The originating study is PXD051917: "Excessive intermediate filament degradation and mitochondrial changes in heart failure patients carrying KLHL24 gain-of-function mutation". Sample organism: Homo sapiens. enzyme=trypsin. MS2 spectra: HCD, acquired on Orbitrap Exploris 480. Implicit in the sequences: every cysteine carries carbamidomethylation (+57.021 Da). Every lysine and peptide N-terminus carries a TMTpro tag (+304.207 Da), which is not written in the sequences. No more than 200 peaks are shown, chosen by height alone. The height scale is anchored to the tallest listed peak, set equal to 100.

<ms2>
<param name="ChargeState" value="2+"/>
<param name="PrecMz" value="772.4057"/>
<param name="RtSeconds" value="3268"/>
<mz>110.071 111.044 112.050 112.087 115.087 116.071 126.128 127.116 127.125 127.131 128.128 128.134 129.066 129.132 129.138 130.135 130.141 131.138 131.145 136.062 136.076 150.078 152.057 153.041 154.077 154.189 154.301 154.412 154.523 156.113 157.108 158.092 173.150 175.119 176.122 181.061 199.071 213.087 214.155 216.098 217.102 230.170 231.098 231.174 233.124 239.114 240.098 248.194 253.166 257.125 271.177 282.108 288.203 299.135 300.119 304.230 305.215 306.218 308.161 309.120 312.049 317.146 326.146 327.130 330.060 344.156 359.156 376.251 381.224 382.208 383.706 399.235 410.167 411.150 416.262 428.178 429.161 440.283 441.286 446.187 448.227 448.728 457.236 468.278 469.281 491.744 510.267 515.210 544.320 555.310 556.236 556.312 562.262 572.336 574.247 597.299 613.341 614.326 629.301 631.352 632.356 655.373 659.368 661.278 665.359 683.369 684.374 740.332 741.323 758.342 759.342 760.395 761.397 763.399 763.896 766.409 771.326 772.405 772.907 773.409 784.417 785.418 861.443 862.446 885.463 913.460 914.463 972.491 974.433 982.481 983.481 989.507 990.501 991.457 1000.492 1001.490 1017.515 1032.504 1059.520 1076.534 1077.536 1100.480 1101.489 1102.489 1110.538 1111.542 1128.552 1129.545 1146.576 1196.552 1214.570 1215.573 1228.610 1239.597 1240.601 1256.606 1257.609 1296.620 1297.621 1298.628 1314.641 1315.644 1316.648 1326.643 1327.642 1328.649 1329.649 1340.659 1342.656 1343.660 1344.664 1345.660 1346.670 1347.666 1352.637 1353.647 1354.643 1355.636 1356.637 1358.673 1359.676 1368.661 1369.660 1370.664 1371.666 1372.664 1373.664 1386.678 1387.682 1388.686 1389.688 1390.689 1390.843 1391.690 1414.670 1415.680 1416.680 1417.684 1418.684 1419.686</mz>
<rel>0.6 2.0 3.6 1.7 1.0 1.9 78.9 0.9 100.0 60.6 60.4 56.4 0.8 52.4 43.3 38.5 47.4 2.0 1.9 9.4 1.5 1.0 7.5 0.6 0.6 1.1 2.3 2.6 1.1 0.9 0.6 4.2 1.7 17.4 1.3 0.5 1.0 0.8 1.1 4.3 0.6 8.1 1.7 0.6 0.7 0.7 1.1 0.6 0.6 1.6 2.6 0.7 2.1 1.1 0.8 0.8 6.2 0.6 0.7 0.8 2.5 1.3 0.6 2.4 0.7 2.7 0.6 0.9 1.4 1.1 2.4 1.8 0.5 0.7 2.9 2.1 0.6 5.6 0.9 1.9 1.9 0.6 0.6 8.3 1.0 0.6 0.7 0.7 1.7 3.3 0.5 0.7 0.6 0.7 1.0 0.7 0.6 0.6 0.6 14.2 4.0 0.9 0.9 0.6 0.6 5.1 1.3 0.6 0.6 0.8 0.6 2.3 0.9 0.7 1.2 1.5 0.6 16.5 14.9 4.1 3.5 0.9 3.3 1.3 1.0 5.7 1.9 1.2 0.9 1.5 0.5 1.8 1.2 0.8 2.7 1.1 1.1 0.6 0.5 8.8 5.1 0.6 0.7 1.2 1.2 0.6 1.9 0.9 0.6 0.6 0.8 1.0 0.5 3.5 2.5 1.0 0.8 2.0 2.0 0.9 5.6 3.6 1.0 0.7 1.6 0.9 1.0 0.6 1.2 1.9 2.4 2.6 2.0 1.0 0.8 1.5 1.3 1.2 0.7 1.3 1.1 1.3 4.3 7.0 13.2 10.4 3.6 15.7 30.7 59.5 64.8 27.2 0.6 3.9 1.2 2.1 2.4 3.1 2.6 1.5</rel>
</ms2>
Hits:
#1 YSQTESQQIR (prob. 0.99)
Mods: only the fixed ones; Molecular formula: C59[13C]7H107N17[15N]2O23; Monoisotopic mass: 1542.7963 Da; Precursor mass error: +0.4 ppm; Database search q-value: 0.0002; Neutral mass: 1542.797 Da
Ions assigned: immonium R-NH3 = 112.087 | reporter = 126.128 | reporter = 127.125 | reporter = 127.131 | reporter = 128.128 | reporter = 128.134 | reporter = 129.132 | reporter = 129.138 | reporter = 130.135 | reporter = 130.141 | reporter = 131.138 | reporter = 131.145 | immonium Y = 136.076 | y1-H2O = 157.108 | y1-NH3 = 158.092 | y1 = 175.119 | y1 M+1 = 176.122 | y2-NH3 = 271.177 | y2 = 288.203 | int(SQT-H2O) = 299.135 | cleaved tag = 305.215 | cleaved tag M+1 = 306.218 | int(SQT) = 317.146 | int(SQQ-H2O) = 326.146 | int(SQQ) = 344.156 | int(QTE) = 359.156 | y3-NH3 = 399.235 | y3 = 416.262 | a1 = 440.283 | a1 M+1 = 441.286 | int(SQTE) = 446.187 | b1 = 468.278 | b1 M+1 = 469.281 | y4 = 544.320 | b2 = 555.310 | b2 M+1 = 556.312 | y5-H2O = 613.341 | y5-NH3 = 614.326 | y5 = 631.352 | y5 M+1 = 632.356 | a3 = 655.373 | b3-H2O = 665.359 | b3 = 683.369 | b3 M+1 = 684.374 | y6 = 760.395 | y6 M+1 = 761.397 | parent-H2O(2+) = 763.399 | parent-NH3(2+) = 763.896 | b4-H2O = 766.409 | parent(2+) = 772.405 | parent(2+) M+1 = 772.907 | parent(2+) M+2 = 773.409 | b4 = 784.417 | b4 M+1 = 785.418 | y7 = 861.443 | y7 M+1 = 862.446 | a5 = 885.463 | b5 = 913.460 | b5 M+1 = 914.463 | a6 = 972.491 | b6-H2O = 982.481 | b6-H2O M+1 = 983.481 | y8 = 989.507 | b6 = 1000.492 | b6 M+1 = 1001.490 | y9 = 1076.534 | y9 M+1 = 1077.536 | b7-H2O = 1110.538 | b7-H2O M+1 = 1111.542 | b7 = 1128.552 | a8 = 1228.610 | b8 = 1256.606 | b8 M+1 = 1257.609